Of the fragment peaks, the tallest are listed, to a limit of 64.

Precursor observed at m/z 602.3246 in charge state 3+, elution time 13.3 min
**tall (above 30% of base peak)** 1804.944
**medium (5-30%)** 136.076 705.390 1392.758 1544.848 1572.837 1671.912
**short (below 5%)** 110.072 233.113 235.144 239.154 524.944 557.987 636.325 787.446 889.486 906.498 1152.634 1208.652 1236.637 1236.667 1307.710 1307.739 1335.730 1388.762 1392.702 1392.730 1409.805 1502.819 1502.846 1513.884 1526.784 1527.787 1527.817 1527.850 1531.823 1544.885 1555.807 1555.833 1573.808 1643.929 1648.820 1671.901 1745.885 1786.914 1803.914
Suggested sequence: RPGRGEPRFISVGYVD (probable, 90%)
Mods: none
Elemental formula: C80H125N25O23
Error: +7.7 ppm
Explained intensity: 74%
Bonds covered: 5 of 15
Neutral mass: 1803.952 Da
Order not fixed by the main ion series: P2-R8, F9-G13
Labelled peaks:
136.076: imm Y
233.113: y2
636.325: b6-NH3
705.390: b13^2
889.486: b8-NH3
906.498: b8
1236.667: b11-NH3
1335.730: b12-NH3
1392.758: b13-NH3
1544.848: a14
1555.807: b14-NH3
1572.837: b14
1643.929: a15
1648.820: y15
1671.912: b15
1804.944: precursor

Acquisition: Sample source (organism): Homo sapiens. Sample conditions: run type: fraction series; strain: IHW09061; material: HLA-homozygous B lymphoblastoid cells; medium: RPMI with 15% fetal bovine serum and sodium pyruvate; extract: HLA-DQ-bound peptides (SPVL3 antibody affinity eluate); fraction: RP-HPLC fraction 21. Prep note: protease digestion skipped. The mass spectrometer used for acquisition was TripleTOF 5600.